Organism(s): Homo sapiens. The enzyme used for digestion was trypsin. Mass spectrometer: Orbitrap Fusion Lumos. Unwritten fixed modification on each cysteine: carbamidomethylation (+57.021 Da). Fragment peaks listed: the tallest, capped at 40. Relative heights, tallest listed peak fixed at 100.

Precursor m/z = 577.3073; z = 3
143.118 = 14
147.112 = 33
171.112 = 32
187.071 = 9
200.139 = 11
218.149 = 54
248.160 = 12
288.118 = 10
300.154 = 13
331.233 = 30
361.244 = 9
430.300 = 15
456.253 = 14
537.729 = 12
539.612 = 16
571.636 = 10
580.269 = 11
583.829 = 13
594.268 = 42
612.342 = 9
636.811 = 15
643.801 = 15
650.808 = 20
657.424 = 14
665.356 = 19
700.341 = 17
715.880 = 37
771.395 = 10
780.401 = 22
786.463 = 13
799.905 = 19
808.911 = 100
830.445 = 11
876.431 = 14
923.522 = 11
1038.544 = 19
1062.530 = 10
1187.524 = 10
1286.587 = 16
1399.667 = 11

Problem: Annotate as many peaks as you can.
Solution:
* 147.112 = y1 +K
* 218.149 = y2 +A
* 331.233 = y3 +I
* 430.300 = y4 +V
* 657.424 = y6 +NI
* 786.463 = y7 +E
* 923.522 = y8 +H
* 1038.544 = y9 +D
* 583.829 = y10(2+) +K
* 665.356 = y11(2+) +Y
* 715.880 = y12(2+) +T
* 780.401 = y13(2+) +E
* 808.911 = y14(2+) +G
* 539.612 = y14(3+)
* 171.112 = b2 +LG
* 300.154 = b3 +E
* 1187.524 = b10
* 594.268 = b10(2+)
* 650.808 = b11(2+) +I
* 1399.667 = b12 +V
* 700.341 = b12(2+)
* 200.139 = y2-H2O
* 771.395 = y13-H2O(2+)
* 799.905 = y14-H2O(2+)
* 143.118 = a2
* 571.636 = parent-NH3(3+)
* 187.071 = internal-GE
* 288.118 = internal-GET

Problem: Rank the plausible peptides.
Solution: {"LGETYKDHENIVIAK": "99%"}